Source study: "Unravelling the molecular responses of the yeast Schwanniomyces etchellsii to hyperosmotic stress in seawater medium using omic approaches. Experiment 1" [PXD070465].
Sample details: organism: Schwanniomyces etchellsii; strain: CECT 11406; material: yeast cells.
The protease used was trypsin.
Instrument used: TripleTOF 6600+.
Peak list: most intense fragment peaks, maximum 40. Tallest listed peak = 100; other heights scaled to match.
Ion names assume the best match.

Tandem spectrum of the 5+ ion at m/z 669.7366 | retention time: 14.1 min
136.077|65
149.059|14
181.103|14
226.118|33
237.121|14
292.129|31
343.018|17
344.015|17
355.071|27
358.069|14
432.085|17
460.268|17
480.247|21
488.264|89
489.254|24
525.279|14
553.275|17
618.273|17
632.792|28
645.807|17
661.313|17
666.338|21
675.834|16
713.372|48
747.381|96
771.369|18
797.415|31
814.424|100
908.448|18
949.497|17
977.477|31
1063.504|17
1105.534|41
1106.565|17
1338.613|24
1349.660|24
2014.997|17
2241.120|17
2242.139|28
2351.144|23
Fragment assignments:
m/z 771.369: y6
m/z 908.448: y7
m/z 1349.660: y11
m/z 2014.997: y17
m/z 747.381: y19^3
m/z 1063.504: y27^3
m/z 488.264: b4
m/z 713.372: b6
m/z 814.424: b7
m/z 977.477: b8
m/z 489.254: b8^2
m/z 1105.534: b9
m/z 553.275: b9^2
m/z 2351.144: y20-NH3
m/z 480.247: b8-H2O^2
m/z 460.268: a4
m/z 666.338: prec-NH3^5
m/z 226.118: int PQ
m/z 292.129: int YQ
m/z 136.077: imm Y
Leading candidate: RPAYPQTYQPQLADKTHPTKDHSSFFQR
Match confidence: strong
Mods: none
Elemental formula: C150H222N44O44
Calculated monoisotopic mass: 3343.6487 Da
Share of listed intensity explained: 67%
Backbone bonds with an ion: 10 of 27
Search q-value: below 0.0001
Precursor neutral mass: 3343.647 Da
Order not shown by the fragments: P2-Y4, P5-Q6, P10-Q11, L12-H17, P18-D21, S23-R28